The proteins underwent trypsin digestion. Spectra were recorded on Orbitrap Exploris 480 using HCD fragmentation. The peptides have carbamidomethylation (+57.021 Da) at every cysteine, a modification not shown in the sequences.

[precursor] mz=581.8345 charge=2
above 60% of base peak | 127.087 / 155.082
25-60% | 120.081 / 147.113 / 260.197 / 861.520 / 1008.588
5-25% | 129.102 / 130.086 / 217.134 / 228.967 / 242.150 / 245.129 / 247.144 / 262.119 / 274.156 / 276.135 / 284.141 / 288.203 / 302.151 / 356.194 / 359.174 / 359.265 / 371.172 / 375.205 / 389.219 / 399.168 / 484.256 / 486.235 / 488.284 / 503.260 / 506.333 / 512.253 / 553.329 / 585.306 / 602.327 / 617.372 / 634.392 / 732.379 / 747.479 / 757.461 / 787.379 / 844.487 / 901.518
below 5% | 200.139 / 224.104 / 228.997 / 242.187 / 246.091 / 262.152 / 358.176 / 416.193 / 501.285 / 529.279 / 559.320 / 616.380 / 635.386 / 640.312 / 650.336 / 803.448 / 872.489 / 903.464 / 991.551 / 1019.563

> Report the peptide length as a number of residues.
10 amino acid residues.

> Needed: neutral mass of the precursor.
1161.654 Da, found by subtracting 1.00728 from the m/z and multiplying the difference by 2.

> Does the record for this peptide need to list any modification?
No, there is none to report.

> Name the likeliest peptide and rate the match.
- GPFNLQFVIK (prob. 99%)

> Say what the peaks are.
147.113 (y1); 260.197 (y2); 359.265 (y3); 506.333 (y4); 634.392 (y5); 747.479 (y6); 861.520 (y7); 1008.588 (y8); 553.329 (y9 2+); 155.082 (b2); 302.151 (b3); 416.193 (b4); 529.279 (b5); 903.464 (b8); 129.102 (y1-H2O); 130.086 (y1-NH3); 242.187 (y2-H2O); 617.372 (y5-NH3); 844.487 (y7-NH3); 284.141 (b3-H2O); 399.168 (b4-NH3); 512.253 (b5-NH3); 640.312 (b6-NH3); 787.379 (b7-NH3); 127.087 (a2); 274.156 (a3); 501.285 (a5); 217.134 (internal PF-CO); 242.150 (internal LQ); 245.129 (internal PF); 247.144 (internal FV); 262.119 (internal FN); 276.135 (internal QF); 356.194 (internal NLQ); 375.205 (internal FNL); 389.219 (internal LQF); 488.284 (internal LQFV); 503.260 (internal FNLQ); 120.081 (immonium F)
Apparently also in the isolation window: GMGLMIGVDLR (2+), giving 246.091 (b3); 288.203 (y2); 359.174 (b4); 559.320 (y5); 803.448 (y7)